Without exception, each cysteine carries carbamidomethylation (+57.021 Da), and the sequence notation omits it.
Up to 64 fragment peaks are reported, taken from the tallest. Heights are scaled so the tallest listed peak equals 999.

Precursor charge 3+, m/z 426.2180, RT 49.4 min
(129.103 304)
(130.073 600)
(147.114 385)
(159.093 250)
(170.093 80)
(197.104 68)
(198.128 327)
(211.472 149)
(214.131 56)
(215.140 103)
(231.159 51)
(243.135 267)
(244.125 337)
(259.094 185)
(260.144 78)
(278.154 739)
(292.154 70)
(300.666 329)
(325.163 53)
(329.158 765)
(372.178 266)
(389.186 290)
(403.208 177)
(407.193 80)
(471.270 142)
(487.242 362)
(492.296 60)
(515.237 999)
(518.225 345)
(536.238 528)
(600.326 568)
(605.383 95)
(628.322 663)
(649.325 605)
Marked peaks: {"147.11": "y1 +K", "278.15": "y2 +M", "407.19": "y3 +E", "536.24": "y4 +E", "649.33": "y5 +I", "325.16": "y5++", "214.13": "b2 +GR", "329.16": "b3 +D", "515.24": "b4 +W", "628.32": "b5 +I", "129.10": "y1-H2O", "260.14": "y2-H2O", "389.19": "y3-H2O", "518.23": "y4-H2O", "197.10": "b2-NH3", "487.24": "a4", "600.33": "a5", "215.14": "internal IE-CO", "243.14": "internal IE", "259.09": "internal EE", "372.18": "internal IEE", "159.09": "immonium W"}
Assignment: GRDWIIEEMK (secure, 99%)
Elemental formula: C56H89N15O17S | Calculated monoisotopic mass: 1275.6282 Da | Error: +3.1 ppm | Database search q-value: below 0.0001 | Source protein: NADH-quinone oxidoreductase subunit F (nuoF, Q57DU6) | Observed mass: 1275.632 Da | Order taken from the database: G1-R2

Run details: Taxonomy: Brucella abortus. Sample conditions: strain: 104-M; material: cells. Digestion of the proteins employed trypsin. Measured on Q Exactive.